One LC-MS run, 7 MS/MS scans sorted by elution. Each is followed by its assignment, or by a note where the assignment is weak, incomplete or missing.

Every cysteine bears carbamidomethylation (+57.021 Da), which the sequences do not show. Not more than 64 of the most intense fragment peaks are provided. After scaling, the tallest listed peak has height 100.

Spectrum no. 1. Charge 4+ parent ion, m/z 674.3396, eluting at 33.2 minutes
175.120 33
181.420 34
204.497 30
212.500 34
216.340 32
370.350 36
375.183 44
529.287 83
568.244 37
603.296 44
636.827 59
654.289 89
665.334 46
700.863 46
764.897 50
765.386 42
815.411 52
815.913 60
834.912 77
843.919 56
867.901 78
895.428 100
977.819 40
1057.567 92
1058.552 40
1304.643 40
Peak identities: y1 175.120 | y9 1057.567 | y9++ 529.287 | y12++ 636.827 | y14++ 700.863 | y16++ 764.897 | y17++ 815.411 | y18++ 843.919 | b7 654.289 | b9 895.428 | y18-H2O++ 834.912 | b8-H2O++ 375.183 | b13-H2O++ 603.296 | y17++ 13C 815.913
Hits: {"SHSSPASLQLGTGAGAAGSPAQQHAHLR": "highly likely"}
Calculated monoisotopic mass: 2693.3382 Da
Organism: Homo sapiens
Observed mass: 2693.329 Da

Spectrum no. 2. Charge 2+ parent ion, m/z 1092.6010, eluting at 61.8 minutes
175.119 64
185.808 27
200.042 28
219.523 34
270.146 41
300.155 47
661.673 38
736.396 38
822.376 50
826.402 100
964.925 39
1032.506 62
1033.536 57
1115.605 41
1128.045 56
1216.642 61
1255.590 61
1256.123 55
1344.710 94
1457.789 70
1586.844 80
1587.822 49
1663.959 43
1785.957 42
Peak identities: y1 175.119 | y10 1115.605 | y11 1216.642 | y12 1344.710 | y13 1457.789 | y14 1586.844 | y16 1785.957 | b3 300.155
Hits: {"GELVAKEIQTTTGNQQVLVR": "highly likely"}
Calculated monoisotopic mass: 2183.1910 Da
Organism: Homo sapiens
Observed mass: 2183.187 Da

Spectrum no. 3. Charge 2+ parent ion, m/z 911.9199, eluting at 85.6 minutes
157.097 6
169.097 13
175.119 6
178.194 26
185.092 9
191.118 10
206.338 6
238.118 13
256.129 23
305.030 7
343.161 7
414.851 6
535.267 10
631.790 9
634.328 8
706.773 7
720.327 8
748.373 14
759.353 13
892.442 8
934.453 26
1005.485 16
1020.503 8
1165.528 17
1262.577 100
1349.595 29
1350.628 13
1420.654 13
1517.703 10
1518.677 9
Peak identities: y1 175.119 | y4 535.267 | y5 634.328 | y6 748.373 | y7 934.453 | y8 1005.485 | y9 1165.528 | y10 1262.577 | y10++ 631.790 | y11 1349.595 | y12 1420.654 | y13 1517.703 | y13++ 759.353 | a2 191.118 | int(SP-CO) 157.097 | int(PA) 169.097 | int(SP) 185.092 | int(SPA-H2O) 238.118 | int(SPA) 256.129 | int(SPAS) 343.161
Hits: {"AFSPASPCAWNVCVTR": "almost certain"}
Calculated monoisotopic mass: 1821.8291 Da
Observed mass: 1821.825 Da

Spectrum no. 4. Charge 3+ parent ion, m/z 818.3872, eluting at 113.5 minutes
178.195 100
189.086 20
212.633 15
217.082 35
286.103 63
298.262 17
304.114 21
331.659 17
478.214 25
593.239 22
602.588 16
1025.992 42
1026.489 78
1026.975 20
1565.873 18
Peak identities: y4 478.214 | y5 593.239 | y17++ 1025.992 | b2 217.082 | b3 304.114 | b3-H2O 286.103 | a2 189.086 | y17++ 13C 1026.489
Hits: {"SESVPPVTDWAWYKITDSEDK": "highly likely"}
Calculated monoisotopic mass: 2452.1434 Da
Organism: Homo sapiens
Observed mass: 2452.140 Da

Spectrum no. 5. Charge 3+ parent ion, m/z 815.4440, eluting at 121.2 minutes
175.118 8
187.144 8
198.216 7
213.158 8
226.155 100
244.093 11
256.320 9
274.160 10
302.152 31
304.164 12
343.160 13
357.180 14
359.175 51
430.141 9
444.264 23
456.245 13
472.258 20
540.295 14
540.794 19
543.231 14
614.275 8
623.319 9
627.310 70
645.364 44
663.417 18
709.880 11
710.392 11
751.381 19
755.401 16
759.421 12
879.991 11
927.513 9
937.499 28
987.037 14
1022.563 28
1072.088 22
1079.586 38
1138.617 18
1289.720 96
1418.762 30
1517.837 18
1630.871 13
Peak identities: y1 175.118 | y2 304.164 | y5++ 359.175 | y12 1418.762 | y12++ 709.880 | y13 1517.837 | y13++ 759.421 | b9 927.513 | y4-NH3 540.295
Hits: {"ARAPLPSAYVPPLSLPPCPRER": "about even"}
Observed mass: 2443.310 Da

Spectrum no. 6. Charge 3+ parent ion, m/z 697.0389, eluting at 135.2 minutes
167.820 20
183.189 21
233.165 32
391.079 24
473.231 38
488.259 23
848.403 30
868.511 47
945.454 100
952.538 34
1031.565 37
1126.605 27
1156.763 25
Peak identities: y8 848.403 | y9 945.454 | y9++ 473.231 | b8 868.511 | b9 1031.565
Hits: {"VKLDDLLAYLPSDDSSLPK": "about even"}
Observed mass: 2088.095 Da

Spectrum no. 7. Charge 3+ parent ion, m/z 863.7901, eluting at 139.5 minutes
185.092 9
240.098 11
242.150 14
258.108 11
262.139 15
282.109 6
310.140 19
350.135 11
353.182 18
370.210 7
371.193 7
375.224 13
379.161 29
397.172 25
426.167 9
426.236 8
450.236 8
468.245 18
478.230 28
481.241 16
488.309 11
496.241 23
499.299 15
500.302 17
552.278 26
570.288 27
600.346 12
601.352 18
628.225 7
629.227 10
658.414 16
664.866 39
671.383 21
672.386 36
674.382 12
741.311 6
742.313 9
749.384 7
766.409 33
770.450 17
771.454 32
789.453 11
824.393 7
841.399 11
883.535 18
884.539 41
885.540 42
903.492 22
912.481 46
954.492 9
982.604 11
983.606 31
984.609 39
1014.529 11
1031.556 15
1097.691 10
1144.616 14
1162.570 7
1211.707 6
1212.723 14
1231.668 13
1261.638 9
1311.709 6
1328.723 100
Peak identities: y2 262.139 | y3 375.224 | y4 488.309 | y6 658.414 | y7 789.453 | y8 903.492 | y9 1031.556 | y11 1231.668 | y12 1328.723 | y12++ 664.866 | y17++ 912.481 | b2 258.108 | b3 371.193 | b5 570.288 | b7 766.409 | b11 1162.570 | b12 1261.638 | y9-NH3 1014.529 | y12-NH3 1311.709 | b2-H2O 240.098 | b3-H2O 353.182 | b4-H2O 481.241 | b5-H2O 552.278 | b7-NH3 749.384 | int(PS) 185.092 | int(QL) 242.150 | int(PPD) 310.140 | int(QLQ) 370.210 | int(PPDS) 397.172 | int(PSLQ) 426.236 | int(PPDSV) 496.241
Hits: {"EQLQAPVPPDSVPSLQNMGLLLDK": "almost certain"}
Calculated monoisotopic mass: 2588.3520 Da
Organism: Homo sapiens
Observed mass: 2588.348 Da

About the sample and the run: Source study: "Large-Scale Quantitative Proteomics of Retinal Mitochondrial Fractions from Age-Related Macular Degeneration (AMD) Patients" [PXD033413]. The sample is from Homo sapiens. Sample details: material: retinal pigment epithelium, organelle-enriched fraction; clinical group: no AMD (Minnesota Grading System stage 1). The protease used was trypsin. Measurements were performed with Orbitrap Fusion Lumos as the instrument.